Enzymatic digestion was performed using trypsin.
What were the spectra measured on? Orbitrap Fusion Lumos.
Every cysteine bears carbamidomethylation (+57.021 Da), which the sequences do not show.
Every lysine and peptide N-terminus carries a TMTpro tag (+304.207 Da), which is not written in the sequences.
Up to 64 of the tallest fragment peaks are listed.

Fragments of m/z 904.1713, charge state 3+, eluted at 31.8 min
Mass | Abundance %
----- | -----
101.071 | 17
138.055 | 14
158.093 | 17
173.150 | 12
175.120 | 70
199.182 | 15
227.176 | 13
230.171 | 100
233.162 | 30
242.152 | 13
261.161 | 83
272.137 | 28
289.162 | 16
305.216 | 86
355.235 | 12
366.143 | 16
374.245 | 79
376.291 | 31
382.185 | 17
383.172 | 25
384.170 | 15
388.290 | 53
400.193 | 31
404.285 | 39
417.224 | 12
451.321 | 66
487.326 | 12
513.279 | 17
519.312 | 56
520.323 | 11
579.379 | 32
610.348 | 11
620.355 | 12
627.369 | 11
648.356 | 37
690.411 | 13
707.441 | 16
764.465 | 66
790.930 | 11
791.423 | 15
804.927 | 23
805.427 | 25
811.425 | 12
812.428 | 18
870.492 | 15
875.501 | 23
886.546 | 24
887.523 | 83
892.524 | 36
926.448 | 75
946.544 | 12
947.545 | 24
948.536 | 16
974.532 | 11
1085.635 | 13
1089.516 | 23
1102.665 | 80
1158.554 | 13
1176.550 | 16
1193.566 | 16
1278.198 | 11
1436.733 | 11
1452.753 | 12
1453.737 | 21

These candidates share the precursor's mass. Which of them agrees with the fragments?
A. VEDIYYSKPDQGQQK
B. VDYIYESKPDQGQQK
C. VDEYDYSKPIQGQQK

Answer: C

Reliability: 0.99
Fragment annotation:
- Q immonium, 101.071
- whole tag, 305.216
- a1, 376.291
- b1, 404.285
- y1, 451.321
- b2, 519.312
- y2, 579.379
- a3, 620.355
- b3, 648.356
- y3-NH3, 690.411
- y3, 707.441
- y4, 764.465
- b8^2+, 804.927
- b8^2+ isotope, 805.427
- b4, 811.425
- y5-NH3, 875.501
- y5, 892.524
- b5, 926.448
- y7-NH3, 1085.635
- b6, 1089.516
- y7, 1102.665
- b7, 1176.550